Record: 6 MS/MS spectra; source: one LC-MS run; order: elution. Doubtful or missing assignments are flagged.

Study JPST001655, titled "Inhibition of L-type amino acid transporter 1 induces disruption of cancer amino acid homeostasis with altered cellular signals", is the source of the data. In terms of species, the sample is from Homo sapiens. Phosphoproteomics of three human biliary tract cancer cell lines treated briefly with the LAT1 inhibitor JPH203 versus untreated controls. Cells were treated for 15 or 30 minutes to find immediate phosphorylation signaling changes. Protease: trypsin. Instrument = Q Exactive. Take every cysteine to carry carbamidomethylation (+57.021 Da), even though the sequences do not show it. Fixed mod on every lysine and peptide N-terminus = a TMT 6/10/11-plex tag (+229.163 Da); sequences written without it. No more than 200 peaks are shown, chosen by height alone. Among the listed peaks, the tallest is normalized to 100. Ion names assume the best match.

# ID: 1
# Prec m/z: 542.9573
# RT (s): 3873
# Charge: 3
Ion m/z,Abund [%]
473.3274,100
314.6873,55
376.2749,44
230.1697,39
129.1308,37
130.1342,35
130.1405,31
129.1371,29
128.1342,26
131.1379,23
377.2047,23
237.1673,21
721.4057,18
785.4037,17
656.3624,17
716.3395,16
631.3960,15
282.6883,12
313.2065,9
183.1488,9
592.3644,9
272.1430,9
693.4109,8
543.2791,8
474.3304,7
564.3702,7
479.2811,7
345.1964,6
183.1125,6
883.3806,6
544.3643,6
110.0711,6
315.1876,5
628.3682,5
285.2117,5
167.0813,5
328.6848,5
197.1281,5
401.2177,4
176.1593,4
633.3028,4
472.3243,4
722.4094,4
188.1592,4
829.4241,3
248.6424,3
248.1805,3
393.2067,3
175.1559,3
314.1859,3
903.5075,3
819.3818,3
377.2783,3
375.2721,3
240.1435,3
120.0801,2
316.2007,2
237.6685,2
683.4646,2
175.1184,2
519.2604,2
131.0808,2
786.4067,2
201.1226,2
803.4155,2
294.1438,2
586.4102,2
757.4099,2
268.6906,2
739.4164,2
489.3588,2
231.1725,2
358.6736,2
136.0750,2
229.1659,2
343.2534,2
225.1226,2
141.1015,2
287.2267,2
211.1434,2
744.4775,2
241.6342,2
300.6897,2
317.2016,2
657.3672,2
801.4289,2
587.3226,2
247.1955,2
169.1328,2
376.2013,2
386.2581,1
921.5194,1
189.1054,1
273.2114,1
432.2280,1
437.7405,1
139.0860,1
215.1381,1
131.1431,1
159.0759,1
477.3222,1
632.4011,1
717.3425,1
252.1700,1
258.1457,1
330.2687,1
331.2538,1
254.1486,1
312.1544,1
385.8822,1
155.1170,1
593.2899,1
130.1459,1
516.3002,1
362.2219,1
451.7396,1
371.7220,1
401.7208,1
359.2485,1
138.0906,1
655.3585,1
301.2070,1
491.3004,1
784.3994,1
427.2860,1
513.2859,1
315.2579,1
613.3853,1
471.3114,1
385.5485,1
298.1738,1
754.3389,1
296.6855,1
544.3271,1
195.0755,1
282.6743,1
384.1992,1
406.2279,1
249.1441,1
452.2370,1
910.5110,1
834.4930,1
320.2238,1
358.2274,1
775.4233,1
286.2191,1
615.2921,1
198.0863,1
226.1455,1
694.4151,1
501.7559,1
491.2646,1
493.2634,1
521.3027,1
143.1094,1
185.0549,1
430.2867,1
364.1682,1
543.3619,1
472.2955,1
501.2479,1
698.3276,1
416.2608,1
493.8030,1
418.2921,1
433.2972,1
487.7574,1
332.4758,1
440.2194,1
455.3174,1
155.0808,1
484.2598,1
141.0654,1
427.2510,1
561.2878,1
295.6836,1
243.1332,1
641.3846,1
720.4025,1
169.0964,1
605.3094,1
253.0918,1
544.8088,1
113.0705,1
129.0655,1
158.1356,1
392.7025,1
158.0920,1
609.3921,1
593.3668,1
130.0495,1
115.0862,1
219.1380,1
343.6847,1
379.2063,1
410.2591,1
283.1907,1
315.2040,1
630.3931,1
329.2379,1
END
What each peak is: tag reporter (128.1342); tag reporter (129.1308); tag reporter (129.1371); tag reporter (130.1342); tag reporter (130.1405); tag reporter (130.1459); tag reporter (131.1379); tag reporter (131.1431); tag ion (230.1697); tag ion iso1 (231.1725); y2 2+ (237.1673); y2 2+ iso1 (237.6685); y4 2+ (316.2007); y1-NH3 (359.2485); y1 (376.2749); b1 (377.2047); y1 iso1 (377.2783); b2-CH4SO (410.2591); y2-H2O (455.3174); y2 (473.3274); y2 iso1 (474.3304); y7 2+ (493.8030); y4-H2O (613.3853); y4 (631.3960); y4 iso1 (632.4011); b4-H3PO4 (656.3624); b4-H3PO4 iso1 (657.3672); y5 (744.4775); b4 (754.3389); b5-H3PO4 (785.4037); b5-H3PO4 iso1 (786.4067); b5-CH4SO (819.3818); b5 (883.3806)
Proposed peptides: {"M(ox)PS(ph)LEISAPK": "confident, 99%"}
Calculated monoisotopic mass: 1625.8505 Da; Bonds covered: 7 of 9; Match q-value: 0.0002; Residues the ladder does not order: P2-S3, S7-A8

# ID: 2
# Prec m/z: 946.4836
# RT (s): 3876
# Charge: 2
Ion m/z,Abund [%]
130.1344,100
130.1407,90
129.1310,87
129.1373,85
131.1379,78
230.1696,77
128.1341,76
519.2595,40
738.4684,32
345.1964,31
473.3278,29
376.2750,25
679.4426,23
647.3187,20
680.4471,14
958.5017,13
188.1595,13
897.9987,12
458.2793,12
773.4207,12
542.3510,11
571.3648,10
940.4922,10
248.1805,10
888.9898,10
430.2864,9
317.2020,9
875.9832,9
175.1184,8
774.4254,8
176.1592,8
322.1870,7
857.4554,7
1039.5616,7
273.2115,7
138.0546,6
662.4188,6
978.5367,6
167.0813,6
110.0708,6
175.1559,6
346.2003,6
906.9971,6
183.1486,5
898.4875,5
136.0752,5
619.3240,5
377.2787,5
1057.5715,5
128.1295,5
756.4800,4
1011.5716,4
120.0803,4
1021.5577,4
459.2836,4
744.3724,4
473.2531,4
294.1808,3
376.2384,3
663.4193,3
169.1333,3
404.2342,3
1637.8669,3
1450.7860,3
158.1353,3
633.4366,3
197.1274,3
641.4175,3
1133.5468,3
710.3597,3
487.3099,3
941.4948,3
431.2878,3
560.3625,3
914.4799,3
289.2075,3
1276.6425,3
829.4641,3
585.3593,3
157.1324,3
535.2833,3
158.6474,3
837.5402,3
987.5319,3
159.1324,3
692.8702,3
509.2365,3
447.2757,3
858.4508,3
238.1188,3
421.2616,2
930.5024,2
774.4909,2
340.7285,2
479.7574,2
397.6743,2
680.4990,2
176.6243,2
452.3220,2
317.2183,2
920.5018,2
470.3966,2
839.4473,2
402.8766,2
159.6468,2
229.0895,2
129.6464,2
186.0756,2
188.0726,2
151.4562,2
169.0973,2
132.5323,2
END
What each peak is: imm(F) (120.0803); tag reporter (128.1295); tag reporter (128.1341); tag reporter (129.1310); tag reporter (129.1373); tag reporter (130.1344); tag reporter (130.1407); tag reporter (131.1379); tag ion (230.1696); a1 (317.2020); b1 (345.1964); b1 iso1 (346.2003); y1 (376.2750); y1 iso1 (377.2787); a2 (430.2864); a2 iso1 (431.2878); b2 (458.2793); b2 iso1 (459.2836); b3 (571.3648); y3-NH3 (662.4188); y3-NH3 iso1 (663.4193); y3 (679.4426); y3 iso1 (680.4471); b5 (773.4207); b5 iso1 (774.4254); y7-H3PO4 (1021.5577)
Proposed peptides: {"DIISDTS(ph)GDFRK": "tentative, 55%", "DIISDT(ph)SGDFRK": "doubtful, 35%", "DIIS(ph)DTSGDFRK": "doubtful, 10%"}
Positional isomers that this scan does not fully resolve.

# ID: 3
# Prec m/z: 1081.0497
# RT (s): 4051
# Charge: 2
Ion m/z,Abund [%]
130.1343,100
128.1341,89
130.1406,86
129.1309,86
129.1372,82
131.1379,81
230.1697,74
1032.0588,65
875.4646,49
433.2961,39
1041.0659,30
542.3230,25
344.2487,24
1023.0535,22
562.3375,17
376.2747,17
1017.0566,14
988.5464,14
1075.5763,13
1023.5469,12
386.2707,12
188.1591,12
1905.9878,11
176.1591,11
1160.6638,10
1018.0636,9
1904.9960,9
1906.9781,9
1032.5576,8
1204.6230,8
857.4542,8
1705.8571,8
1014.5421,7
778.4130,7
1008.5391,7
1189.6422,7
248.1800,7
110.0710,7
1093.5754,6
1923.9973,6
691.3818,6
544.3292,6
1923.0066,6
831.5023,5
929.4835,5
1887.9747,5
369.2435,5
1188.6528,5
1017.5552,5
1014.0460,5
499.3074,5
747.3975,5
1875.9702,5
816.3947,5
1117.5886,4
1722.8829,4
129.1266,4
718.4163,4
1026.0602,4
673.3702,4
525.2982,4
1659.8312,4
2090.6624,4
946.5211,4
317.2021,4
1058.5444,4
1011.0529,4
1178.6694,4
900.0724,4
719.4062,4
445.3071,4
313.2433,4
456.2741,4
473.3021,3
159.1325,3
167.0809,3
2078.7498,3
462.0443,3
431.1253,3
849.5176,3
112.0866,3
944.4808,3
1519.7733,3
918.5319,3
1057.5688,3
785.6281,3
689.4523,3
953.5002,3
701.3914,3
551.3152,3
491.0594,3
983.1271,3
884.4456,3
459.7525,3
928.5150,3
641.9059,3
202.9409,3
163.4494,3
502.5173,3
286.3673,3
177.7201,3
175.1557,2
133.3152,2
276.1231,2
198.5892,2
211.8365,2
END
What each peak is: imm(R-NH3) (112.0866); tag reporter (128.1341); tag reporter (129.1266); tag reporter (129.1309); tag reporter (129.1372); tag reporter (130.1343); tag reporter (130.1406); tag reporter (131.1379); tag ion (230.1697); y1 (376.2747); b1 (386.2707); y2 (433.2961); a2 (445.3071); b2-NH3 (456.2741); b2 (473.3021); b3-H3PO4 (542.3230); y3-H2O (544.3292); y3 (562.3375); y4-H2O (673.3702); y4 (691.3818); y5 (778.4130); y6-H2O (857.4542); y6 (875.4646); b7-H3PO4 (946.5211); y7 (988.5464); prec-H3PO4 2+ (1032.0588); prec-H3PO4 2+ iso1 (1032.5576); b8-H3PO4 (1075.5763); y8 (1117.5886); b9-H3PO4 (1188.6528); y9 (1204.6230)
Proposed peptides: {"RSS(ph)GFISELPSEEGK": "tentative, 55%", "RSSGFIS(ph)ELPSEEGK": "tentative, 45%"}
Positional isomers that this scan does not fully resolve.

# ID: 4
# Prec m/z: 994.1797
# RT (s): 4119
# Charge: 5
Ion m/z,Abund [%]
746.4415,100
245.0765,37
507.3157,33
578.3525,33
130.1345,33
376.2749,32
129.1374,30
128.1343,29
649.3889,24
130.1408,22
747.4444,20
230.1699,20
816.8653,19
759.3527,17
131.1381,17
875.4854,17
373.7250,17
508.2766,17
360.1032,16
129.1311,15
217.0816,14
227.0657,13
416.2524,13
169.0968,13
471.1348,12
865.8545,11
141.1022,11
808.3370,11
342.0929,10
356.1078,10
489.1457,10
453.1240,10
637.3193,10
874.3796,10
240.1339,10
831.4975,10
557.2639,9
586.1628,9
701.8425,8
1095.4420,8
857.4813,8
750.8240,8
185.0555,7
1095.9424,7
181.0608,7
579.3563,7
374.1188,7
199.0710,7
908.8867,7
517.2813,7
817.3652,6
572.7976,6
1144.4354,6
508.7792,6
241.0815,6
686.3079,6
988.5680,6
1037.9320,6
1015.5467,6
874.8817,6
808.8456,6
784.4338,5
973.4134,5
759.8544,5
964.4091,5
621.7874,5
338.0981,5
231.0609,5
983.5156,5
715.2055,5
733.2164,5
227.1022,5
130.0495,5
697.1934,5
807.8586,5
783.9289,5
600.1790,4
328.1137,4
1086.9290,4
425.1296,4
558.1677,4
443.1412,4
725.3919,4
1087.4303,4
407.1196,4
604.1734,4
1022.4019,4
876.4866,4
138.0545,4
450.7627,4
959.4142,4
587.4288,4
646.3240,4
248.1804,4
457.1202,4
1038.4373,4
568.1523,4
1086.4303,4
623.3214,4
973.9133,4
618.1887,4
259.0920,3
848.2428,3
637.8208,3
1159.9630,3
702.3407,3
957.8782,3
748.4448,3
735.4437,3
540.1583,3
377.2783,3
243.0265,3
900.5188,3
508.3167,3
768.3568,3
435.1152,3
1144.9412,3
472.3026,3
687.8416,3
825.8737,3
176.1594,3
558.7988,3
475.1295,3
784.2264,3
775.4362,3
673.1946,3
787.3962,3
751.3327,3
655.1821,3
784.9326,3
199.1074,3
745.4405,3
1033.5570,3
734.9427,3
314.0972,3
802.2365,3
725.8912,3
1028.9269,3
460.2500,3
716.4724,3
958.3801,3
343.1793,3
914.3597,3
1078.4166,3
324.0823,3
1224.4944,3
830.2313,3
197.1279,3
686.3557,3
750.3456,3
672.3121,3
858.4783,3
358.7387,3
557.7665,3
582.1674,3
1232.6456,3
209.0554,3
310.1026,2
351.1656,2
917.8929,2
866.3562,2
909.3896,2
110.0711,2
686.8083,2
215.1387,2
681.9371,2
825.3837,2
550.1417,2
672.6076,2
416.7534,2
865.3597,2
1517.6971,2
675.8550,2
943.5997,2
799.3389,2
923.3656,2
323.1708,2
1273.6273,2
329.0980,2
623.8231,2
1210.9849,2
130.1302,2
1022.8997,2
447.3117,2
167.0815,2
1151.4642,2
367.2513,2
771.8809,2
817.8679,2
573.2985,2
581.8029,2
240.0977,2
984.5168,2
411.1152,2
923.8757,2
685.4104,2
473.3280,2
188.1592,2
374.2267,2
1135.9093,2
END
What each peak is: tag reporter (128.1343); tag reporter (129.1311); tag reporter (129.1374); tag reporter (130.1302); tag reporter (130.1345); tag reporter (130.1408); tag reporter (131.1381); int PA-CO (141.1022); int PA (169.0968); int EP-CO (199.1074); int ED-CO (217.0816); int ED-H2O (227.0657); int EP (227.1022); tag ion (230.1699); int DD (231.0609); int PAA (240.1339); int EE-H2O (241.0815); int ED (245.0765); int EE (259.0920); int EDD-H2O (342.0929); int DEE-H2O (356.1078); b2 2+ (358.7387); int EDD (360.1032); y5 2+ (373.7250); int DEE (374.1188); y5 2+ iso1 (374.2267); y1 (376.2749); y1 iso1 (377.2783); b3 2+ (416.2524); b3 2+ iso1 (416.7534); b4-H3PO4 2+ (450.7627); int EDDD (475.1295); int EEDD (489.1457); y2 (507.3157); b5-H3PO4 2+ (508.2766); y2 iso1 (508.3167); b5-H3PO4 2+ iso1 (508.7792); b5 2+ (557.2639); b5 2+ iso1 (557.7665); b6-H3PO4 2+ (572.7976); b6-H3PO4 2+ iso1 (573.2985); y3 (578.3525); y3 iso1 (579.3563); b1 (587.4288); b6 2+ (621.7874); b7-H3PO4 2+ (637.3193); b7-H3PO4 2+ iso1 (637.8208); y4 (649.3889); b7 2+ (686.3079); b7 2+ iso1 (686.8083); b8-H3PO4 2+ (701.8425); b8-H3PO4 2+ iso1 (702.3407); b2 (716.4724); y5 (746.4415); y5 iso1 (747.4444); y5 iso2 (748.4448); b8 2+ (750.8240); b9-H3PO4 2+ (759.3527); b9-H3PO4 2+ iso1 (759.8544); b9-H2O 2+ (799.3389); b9 2+ (808.3370); b9 2+ iso1 (808.8456); b10-H3PO4 2+ (816.8653); b10-H3PO4 2+ iso1 (817.3652); b10-H3PO4 2+ iso2 (817.8679); b3 (831.4975); y6-H2O (857.4813); y6-H2O iso1 (858.4783); b10 2+ (865.8545); b10 2+ iso1 (866.3562); b11-H3PO4 2+ (874.3796); b11-H3PO4 2+ iso1 (874.8817); y6 (875.4854); y6 iso1 (876.4866); b4-H3PO4 (900.5188); b11-H2O 2+ (914.3597); b11 2+ (923.3656); b12-H3PO4 2+ (957.8782); b12-H3PO4 2+ iso1 (958.3801); y7 (988.5680); b5-H3PO4 (1015.5467); b13-H3PO4 2+ (1022.4019); b13-H3PO4 2+ iso1 (1022.8997); b14 2+ (1135.9093); b15-H3PO4 2+ (1144.4354); b15-H3PO4 2+ iso1 (1144.9412); y9 (1232.6456); b7-H3PO4 (1273.6273); b9-H3PO4 (1517.6971)
Proposed peptides: {"KEDS(ph)DEEEDDDS(ph)EEDEEDDEDEDEDEDEIEPAAMK": "confident, 99%"}
Calculated monoisotopic mass: 4965.8572 Da; Bonds covered: 19 of 34; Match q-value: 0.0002; Residues the ladder does not order: S4-D5, S12-E14, D15-E26, D27-E28

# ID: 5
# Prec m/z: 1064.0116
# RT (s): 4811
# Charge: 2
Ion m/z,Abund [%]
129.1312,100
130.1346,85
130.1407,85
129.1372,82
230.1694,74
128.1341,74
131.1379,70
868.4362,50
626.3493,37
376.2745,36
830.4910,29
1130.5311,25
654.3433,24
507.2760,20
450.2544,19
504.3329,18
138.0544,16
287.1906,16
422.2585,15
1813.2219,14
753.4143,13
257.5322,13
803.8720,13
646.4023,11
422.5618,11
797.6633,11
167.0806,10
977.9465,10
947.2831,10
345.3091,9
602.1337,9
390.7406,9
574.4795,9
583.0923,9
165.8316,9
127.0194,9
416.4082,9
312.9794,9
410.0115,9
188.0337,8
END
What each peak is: tag reporter (128.1341); tag reporter (129.1312); tag reporter (129.1372); tag reporter (130.1346); tag reporter (130.1407); tag reporter (131.1379); tag ion (230.1694); b1 (287.1906); y1 (376.2745); a2 (422.2585); b2 (450.2544); y2 (504.3329); b3 (507.2760); a4 (626.3493); y4 (646.4023); b4 (654.3433); b5 (753.4143); y6 (830.4910); b6 (868.4362); b8 (1130.5311)
Proposed peptides: {"GYGFVDFDS(ph)PSAAQK": "confident, 99%"}
Calculated monoisotopic mass: 2126.0127 Da; Bonds covered: 11 of 14; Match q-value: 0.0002; Residues the ladder does not order: F7-D8, P10-S11

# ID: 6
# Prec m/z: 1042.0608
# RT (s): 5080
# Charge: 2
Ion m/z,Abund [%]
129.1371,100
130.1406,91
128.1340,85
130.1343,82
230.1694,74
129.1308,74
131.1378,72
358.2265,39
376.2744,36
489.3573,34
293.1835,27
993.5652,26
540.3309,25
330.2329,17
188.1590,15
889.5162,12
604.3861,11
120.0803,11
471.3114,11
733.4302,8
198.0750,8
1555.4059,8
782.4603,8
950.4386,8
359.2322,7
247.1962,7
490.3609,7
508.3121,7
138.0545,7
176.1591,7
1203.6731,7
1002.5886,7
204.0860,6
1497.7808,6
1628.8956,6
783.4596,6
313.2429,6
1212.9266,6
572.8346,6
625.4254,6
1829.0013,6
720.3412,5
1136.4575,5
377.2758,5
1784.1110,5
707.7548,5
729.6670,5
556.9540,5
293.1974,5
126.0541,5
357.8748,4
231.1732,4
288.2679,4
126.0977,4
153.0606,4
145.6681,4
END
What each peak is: tag reporter (128.1340); tag reporter (129.1308); tag reporter (129.1371); tag reporter (130.1343); tag reporter (130.1406); tag reporter (131.1378); tag ion (230.1694); tag ion iso1 (231.1732); a1 (330.2329); b1 (358.2265); b1 iso1 (359.2322); y1 (376.2744); y1 iso1 (377.2758); b2 (471.3114); y2 (489.3573); y2 iso1 (490.3609); b3-H3PO4 (540.3309); y3 (604.3861); y4 (733.4302); b5-H3PO4 (782.4603); b5-H3PO4 iso1 (783.4596); y6 (889.5162); y10 (1203.6731)
Proposed peptides: {"QLS(ph)LEGSGLGVEDLK": "confident, 99%"}
Calculated monoisotopic mass: 2082.1015 Da; Bonds covered: 8 of 14; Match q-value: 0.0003; Residues the ladder does not order: S3-E5, G6-L9, G10-V11